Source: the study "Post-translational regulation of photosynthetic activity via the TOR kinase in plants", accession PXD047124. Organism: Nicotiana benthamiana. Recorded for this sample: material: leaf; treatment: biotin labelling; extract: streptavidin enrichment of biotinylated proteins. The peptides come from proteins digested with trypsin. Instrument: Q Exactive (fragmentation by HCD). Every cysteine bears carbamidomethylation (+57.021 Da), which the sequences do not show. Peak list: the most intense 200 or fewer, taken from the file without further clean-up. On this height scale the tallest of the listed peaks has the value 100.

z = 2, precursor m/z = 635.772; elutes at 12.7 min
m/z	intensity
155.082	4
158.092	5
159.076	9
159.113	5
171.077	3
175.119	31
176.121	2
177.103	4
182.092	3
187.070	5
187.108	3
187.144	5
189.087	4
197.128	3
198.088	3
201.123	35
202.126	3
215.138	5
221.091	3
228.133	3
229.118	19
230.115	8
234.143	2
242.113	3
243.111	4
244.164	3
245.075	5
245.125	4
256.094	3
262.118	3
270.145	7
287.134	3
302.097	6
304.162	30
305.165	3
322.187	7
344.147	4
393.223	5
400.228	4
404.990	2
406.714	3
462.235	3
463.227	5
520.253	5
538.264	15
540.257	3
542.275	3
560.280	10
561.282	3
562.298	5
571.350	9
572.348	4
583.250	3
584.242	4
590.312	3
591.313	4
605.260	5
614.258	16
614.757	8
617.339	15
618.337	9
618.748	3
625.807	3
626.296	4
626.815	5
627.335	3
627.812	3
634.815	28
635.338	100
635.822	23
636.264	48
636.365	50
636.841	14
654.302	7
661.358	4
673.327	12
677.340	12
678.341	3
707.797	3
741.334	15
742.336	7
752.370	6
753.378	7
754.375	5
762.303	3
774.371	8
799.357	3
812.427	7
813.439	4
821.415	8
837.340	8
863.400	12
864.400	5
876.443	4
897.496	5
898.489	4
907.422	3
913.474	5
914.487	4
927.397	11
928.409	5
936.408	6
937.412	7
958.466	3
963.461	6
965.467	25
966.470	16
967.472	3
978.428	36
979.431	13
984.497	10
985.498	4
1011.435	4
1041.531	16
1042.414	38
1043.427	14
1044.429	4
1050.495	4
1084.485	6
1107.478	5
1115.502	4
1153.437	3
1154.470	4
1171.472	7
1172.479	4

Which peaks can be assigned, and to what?
* 175.119 = y1
* 322.187 = y2
* 393.223 = y3
* 540.257 = y4
* 654.302 = y5
* 741.334 = y6
* 927.397 = y8
* 1042.414 = y9
* 1171.472 = y10
* 229.118 = b2
* 344.147 = b3
* 158.092 = y1-NH3
* 677.340 = y6-CH4SO
* 863.400 = y8-CH4SO
* 978.428 = y9-CH4SO
* 201.123 = a2
* 302.097 = int EDG
* 176.121 = y1 isotope
* 202.126 = a2 isotope
* 678.341 = y6-CH4SO isotope
* 742.336 = y6 isotope
* 864.400 = y8-CH4SO isotope
* 979.431 = y9-CH4SO isotope
* 1172.479 = y10 isotope

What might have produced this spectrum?
VEDGESNM[Oxidation]AFR (confident, 99%)

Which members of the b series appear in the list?
b2 and b3.

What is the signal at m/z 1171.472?
m/z 1171.472 represents y10, namely the last 10 residues (EDGESNMAFR), charge 1+.